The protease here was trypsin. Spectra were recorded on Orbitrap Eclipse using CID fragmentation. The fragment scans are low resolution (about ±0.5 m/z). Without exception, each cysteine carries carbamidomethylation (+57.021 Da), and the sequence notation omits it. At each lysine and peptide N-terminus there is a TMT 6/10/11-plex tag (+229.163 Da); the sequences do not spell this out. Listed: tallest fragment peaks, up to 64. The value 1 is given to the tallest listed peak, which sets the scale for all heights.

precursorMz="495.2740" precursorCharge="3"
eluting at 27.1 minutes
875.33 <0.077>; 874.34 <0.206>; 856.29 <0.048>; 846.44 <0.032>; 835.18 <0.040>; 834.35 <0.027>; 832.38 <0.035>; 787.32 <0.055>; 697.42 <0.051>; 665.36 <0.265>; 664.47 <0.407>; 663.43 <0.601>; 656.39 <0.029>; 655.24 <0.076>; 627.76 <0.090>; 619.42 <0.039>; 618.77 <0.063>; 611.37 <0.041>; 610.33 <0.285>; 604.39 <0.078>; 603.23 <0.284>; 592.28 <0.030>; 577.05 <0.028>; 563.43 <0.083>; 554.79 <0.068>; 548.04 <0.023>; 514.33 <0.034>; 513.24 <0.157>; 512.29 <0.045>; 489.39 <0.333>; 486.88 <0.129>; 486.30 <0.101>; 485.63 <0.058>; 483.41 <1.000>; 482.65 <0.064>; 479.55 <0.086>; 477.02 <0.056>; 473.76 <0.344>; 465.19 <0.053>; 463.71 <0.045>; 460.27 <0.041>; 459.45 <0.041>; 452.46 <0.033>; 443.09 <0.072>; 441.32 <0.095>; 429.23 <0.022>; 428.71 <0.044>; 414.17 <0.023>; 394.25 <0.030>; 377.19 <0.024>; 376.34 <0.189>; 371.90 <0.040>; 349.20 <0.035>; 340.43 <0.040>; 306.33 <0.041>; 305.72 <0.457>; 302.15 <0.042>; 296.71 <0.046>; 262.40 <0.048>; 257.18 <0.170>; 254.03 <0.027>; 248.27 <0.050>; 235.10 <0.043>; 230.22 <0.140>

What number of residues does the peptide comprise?
Residues: 10.

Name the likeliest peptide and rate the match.
AAACPSSPHK, 99%

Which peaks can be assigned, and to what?
305.72: y3++
489.39: precursor-H2O+++
610.33: y3
603.23: b4
874.34: b7
376.34: y1
257.18: y2++
513.24: y2
486.30: b8++
441.32: y6++
604.39: b4 M+1
875.33: b7 M+1
554.79: b9++
787.32: b6
697.42: y4
611.37: y3 M+1
514.33: y2 M+1
377.19: y1 M+1

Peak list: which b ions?
b4, b6, b7, b8 and b9.